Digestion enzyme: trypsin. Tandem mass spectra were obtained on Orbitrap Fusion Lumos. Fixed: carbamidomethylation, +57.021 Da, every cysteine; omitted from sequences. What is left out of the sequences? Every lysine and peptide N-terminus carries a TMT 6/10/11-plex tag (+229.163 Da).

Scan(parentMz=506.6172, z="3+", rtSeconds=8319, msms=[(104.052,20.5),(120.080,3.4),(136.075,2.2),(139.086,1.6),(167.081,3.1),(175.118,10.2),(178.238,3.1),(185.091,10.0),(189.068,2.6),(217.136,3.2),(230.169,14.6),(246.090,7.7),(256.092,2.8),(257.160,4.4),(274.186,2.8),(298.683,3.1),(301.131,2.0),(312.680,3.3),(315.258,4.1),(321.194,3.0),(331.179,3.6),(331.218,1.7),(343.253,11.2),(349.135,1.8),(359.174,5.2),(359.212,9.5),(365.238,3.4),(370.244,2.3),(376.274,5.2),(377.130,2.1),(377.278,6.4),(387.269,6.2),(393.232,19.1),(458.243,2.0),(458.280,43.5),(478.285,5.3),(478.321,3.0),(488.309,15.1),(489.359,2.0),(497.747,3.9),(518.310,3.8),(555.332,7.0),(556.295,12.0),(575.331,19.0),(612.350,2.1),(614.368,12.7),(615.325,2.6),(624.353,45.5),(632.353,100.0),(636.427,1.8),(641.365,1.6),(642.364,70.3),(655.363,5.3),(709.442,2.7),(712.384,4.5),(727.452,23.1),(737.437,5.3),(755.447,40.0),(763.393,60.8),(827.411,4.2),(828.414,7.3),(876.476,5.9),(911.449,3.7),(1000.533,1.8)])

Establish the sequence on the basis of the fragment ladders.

Taking the precursor at m/z 506.6172 with its charge of 3+, we get a neutral mass of 1516.830 Da.

Reading the y ions from the C-terminus, with water plus a proton (19.018) as the start:
y1 175.118: +156.100 = R
y2 274.186: +99.068 = V
y3 387.269: +113.083 = L/I
y4 518.310: +131.041 = M
y5 575.331: +57.021 = G
y6 632.353: +57.022 = G
y7 763.393: +131.040 = M
y8 876.476: +113.083 = L/I
MH+ - last y ion: 641.36 = a gap of unknown composition

We read the b series from the N-terminus, starting from a proton (1.007):
b1 343.253: +342.246 = L/I with the terminal +229.16
b2 458.280: +115.027 = D
b3 555.332: +97.052 = P
b4 642.364: +87.032 = S
b5 755.447: +113.083 = L/I
b ion 1000.533: +245.086 = a gap consistent with M + N

The assignment is IDPSIMGGMIVR, and calculation gives its mass as 1516.831 Da. The steps do not tell L from I, so the letters chosen there are not shown by the ladders.

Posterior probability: 99%
Peak assignments:
M immonium	104.052
int PS-H2O	167.081
y1	175.118
int PS	185.091
int MG	189.068
tag ion	230.169
int MGG	246.090
y2-NH3	257.160
y2	274.186
a1	315.258
b1	343.253
int IMGG	359.174
y3-NH3	370.244
int MGGM	377.130
y3	387.269
b2	458.280
y4	518.310
b3	555.332
y5	575.331
a4	614.368
y6-NH3	615.325
b4-H2O	624.353
y6	632.353
b4	642.364
a5	727.452
b5-H2O	737.437
b5	755.447
y7	763.393
y8	876.476
b8	1000.533